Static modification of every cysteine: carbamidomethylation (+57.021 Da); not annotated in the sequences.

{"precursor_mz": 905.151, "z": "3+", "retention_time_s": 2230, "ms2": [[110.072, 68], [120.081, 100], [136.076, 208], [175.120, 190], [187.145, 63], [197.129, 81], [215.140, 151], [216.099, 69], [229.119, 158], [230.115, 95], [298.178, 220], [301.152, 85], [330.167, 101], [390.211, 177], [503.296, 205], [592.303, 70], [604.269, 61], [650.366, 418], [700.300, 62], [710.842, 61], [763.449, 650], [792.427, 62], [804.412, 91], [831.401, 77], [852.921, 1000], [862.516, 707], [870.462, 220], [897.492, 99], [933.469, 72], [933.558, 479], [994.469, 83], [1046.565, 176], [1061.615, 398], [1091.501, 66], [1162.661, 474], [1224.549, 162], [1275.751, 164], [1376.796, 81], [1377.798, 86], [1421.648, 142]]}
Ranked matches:
- LDTLCDLYETLTITQAVIFINTR, leaning
- LDTLCDLYETLTITQAVIFLNTR, doubtful
Leucine and isoleucine cannot be told apart here.
Peak annotations (top candidate): immonium F = 120.081; immonium Y = 136.076; y1 = 175.120; int TL-CO = 187.145; int TL-H2O = 197.129; int TL = 215.140; int NT = 216.099; b2 = 229.119; int TQ = 230.115; int TQA = 301.152; b3 = 330.167; y3 = 390.211; y4 = 503.296; y5 = 650.366; b6-H2O = 700.300; y6 = 763.449; b7 = 831.401; y7 = 862.516; y8 = 933.558; y9 = 1061.615; y10 = 1162.661; b10 = 1224.549; y11 = 1275.751; y12 = 1376.796; y12 isotope = 1377.798

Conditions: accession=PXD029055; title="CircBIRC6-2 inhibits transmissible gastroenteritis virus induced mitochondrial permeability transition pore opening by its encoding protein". The sample was obtained from Sus scrofa domesticus. Sample details: strain: IPEC-J2; material: cells; genotype: overexpression of Flag-BIRC6-236aa; treatment: TGEV infection; dose: 1 MOI; time: 12 h after infection; extract: anti-Flag immunoprecipitate. The proteins underwent trypsin digestion. Measured on Orbitrap Fusion Lumos (HCD).